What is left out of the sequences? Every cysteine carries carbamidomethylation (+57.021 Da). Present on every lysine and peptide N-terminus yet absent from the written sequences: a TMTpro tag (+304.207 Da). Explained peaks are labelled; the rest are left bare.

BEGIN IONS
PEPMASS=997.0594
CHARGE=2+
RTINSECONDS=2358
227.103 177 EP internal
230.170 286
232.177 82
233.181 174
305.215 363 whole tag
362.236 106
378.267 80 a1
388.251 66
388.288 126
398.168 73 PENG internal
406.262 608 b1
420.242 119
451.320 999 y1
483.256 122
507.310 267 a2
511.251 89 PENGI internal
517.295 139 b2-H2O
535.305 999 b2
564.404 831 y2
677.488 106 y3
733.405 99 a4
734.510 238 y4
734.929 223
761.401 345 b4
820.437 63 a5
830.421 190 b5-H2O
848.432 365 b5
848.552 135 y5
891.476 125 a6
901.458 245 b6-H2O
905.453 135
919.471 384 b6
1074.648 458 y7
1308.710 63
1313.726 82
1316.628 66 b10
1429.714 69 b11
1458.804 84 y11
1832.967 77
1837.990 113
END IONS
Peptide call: TEPESAPENGILK (confidence 99%)
Modifications: only the fixed ones
Formula: C75[13C]14H147N17[15N]4O29
Calculated mass: 1992.1025 Da
Bond coverage: 10 of 12
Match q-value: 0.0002
Source protein: cAMP regulated phosphoprotein 21 (Arpp21, A0A0G2JVX9)
Stretches of unproven order: P3-E4, P7-E8

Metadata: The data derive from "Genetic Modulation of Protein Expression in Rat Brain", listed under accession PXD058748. The sample under study is from Rattus norvegicus. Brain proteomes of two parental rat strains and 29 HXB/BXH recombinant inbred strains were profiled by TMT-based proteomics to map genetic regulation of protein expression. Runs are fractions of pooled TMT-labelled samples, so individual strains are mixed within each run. Sample conditions: material: whole brain. The proteins underwent trypsin digestion. The peptide ions were fragmented by HCD; the mass spectrometer was Orbitrap Fusion.